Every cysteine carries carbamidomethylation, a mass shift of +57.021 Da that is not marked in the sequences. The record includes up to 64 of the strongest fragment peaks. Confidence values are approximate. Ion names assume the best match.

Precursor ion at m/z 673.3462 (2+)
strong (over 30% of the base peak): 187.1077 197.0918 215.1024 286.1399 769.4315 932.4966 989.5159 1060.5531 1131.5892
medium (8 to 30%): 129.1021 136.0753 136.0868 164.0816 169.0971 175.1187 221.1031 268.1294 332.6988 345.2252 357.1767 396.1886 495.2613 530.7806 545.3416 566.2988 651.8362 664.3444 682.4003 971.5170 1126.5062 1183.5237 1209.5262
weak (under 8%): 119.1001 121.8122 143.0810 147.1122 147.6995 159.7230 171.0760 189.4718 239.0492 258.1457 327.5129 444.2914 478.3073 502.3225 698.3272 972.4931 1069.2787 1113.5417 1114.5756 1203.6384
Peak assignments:
Y immonium	136.0753
internal AA	143.0810
y1	175.1187
a2	187.1077
b2-18	197.0918
b2	215.1024
a3	258.1457
b3-18	268.1294
b3	286.1399
y6-18^2+	332.6988
y3	345.2252
b4	357.1767
b5-18	396.1886
y4	444.2914
y9^2+	495.2613
y10^2+	530.7806
y5	545.3416
y11^2+	566.2988
parent-18^2+	664.3444
y6	682.4003
y7	769.4315
y8	932.4966
y9-17	972.4931
y9	989.5159
y10	1060.5531
y11	1131.5892
Suggested sequence: [Acetyl]-TAAAGYSHTVAVR (0.80)

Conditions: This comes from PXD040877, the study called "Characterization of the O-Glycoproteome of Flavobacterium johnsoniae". The sample material stems from Flavobacterium johnsoniae UW101. The sample: strain: UW101; extract: SDS-PAGE gel bands, trypsin digest. The protease used was trypsin. Data acquired on Orbitrap Fusion Lumos.